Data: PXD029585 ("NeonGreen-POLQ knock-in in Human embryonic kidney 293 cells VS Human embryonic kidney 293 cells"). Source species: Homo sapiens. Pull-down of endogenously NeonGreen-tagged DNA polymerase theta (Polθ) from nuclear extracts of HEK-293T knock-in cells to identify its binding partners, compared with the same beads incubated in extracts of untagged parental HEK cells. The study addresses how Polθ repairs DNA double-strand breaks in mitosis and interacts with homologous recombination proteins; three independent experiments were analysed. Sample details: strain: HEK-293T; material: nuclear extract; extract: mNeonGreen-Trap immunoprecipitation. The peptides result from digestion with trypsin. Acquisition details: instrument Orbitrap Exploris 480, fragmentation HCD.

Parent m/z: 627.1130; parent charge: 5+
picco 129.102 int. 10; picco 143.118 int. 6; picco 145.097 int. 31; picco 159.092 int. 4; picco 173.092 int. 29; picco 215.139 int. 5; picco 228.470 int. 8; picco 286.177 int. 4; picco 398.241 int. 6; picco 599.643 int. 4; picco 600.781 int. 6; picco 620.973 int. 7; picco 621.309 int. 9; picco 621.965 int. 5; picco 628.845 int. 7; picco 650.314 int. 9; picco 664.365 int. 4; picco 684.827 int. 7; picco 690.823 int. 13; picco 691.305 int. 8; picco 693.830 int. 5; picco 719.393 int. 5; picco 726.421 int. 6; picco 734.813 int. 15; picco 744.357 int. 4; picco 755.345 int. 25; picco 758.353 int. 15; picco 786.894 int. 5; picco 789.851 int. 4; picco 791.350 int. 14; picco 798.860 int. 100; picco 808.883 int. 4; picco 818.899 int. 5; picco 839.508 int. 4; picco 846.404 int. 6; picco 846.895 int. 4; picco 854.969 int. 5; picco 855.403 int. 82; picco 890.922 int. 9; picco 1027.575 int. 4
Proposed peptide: QDRNQRPSSMVSETSTAGTASTLEAKPGPK (confidence 0.90)
PTMs: none
Chemical formula: C127H215N41O49S
Monoisotopic mass: 3130.5313 Da
Bonds covered: 11 of 29
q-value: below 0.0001
Protein match: Pleckstrin homology domain-containing family A member 7 (PLEKHA7, Q6IQ23)
Measured neutral mass: 3130.529 Da
Residues the ladder does not order: Q1-M10, S15-T16, G18-A20, S21-T22, E24-K26, P27-K30
Ion assignments:
m/z 398.24: y4
m/z 726.42: y7 +EAK
m/z 839.51: y8 +L
m/z 1027.58: y10 +ST
m/z 628.85: y13 2+ +GTA
m/z 664.37: y14 2+ +A
m/z 600.78: b10 2+
m/z 650.31: b11 2+ +V
m/z 693.83: b12 2+ +S
m/z 758.35: b13 2+ +E
m/z 808.88: b14 2+ +T
m/z 129.10: y1-H2O
m/z 684.83: b12-H2O 2+